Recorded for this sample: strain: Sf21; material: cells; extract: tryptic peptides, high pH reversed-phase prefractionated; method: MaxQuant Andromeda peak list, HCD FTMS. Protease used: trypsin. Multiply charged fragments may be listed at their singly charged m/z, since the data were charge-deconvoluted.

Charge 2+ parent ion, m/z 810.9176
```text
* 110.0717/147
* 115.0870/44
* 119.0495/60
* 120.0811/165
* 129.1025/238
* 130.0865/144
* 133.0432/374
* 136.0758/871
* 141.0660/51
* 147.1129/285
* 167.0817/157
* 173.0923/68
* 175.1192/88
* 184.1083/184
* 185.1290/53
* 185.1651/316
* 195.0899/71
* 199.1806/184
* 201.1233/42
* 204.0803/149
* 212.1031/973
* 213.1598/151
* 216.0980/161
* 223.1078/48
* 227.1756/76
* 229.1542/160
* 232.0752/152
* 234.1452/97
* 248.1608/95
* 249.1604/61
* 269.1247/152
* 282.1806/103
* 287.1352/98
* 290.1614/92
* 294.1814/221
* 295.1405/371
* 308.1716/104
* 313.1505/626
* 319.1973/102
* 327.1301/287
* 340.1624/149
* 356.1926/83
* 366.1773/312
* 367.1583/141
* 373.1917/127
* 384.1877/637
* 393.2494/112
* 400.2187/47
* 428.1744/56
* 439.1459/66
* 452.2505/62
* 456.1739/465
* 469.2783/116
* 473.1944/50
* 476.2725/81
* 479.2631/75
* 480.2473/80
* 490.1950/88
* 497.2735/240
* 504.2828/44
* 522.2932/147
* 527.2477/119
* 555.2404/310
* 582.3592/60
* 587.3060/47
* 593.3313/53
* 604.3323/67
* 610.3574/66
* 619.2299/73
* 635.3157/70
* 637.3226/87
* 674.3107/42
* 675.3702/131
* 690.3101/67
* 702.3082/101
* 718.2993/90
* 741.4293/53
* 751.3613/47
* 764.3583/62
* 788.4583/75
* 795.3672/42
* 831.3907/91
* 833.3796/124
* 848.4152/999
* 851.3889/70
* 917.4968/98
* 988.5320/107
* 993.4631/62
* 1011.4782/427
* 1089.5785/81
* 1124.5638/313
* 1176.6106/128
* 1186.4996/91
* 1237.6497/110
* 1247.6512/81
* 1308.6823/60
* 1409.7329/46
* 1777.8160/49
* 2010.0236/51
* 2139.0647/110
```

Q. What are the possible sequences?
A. PNTAILYPNDEVFK (0.99)

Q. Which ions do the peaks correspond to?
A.
147.1129,y1
294.1814,y2
393.2494,y3
522.2932,y4
637.3226,y5
751.3613,y6
848.4152,y7
1011.4782,y8
1124.5638,y9
1237.6497,y10
1308.6823,y11
1409.7329,y12
212.1031,b2
313.1505,b3
384.1877,b4
497.2735,b5
610.3574,b6
129.1025,y1-18
130.0865,y1-17
504.2828,y4-18
831.3907,y7-17
993.4631,y8-18
295.1405,b3-18
366.1773,b4-18
367.1583,b4-17
479.2631,b5-18
480.2473,b5-17
593.3313,b6-17
184.1083,a2
356.1926,a4
469.2783,a5
582.3592,a6
173.0923,int. TA
185.1290,int. AI
199.1806,int. IL-28
216.0980,int. NT
227.1756,int. IL
269.1247,int. NTA-18
287.1352,int. NTA
327.1301,int. PND
400.2187,int. NTAI
456.1739,int. PNDE
490.1950,int. YPND
555.2404,int. PNDEV
702.3082,int. PNDEVF
120.0811,imm(F)
136.0758,imm(Y)

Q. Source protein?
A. transketolase (LOC118277790, A0A9R0EQN3, Spodoptera frugiperda), residues 475 to 488 (other genes whose proteins hold it: 2).

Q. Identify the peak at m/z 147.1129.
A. At m/z 147.1129 the ion is y1, which denotes the last residue (K), charge 1+.

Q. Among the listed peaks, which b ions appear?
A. b2, b3, b4, b5 and b6.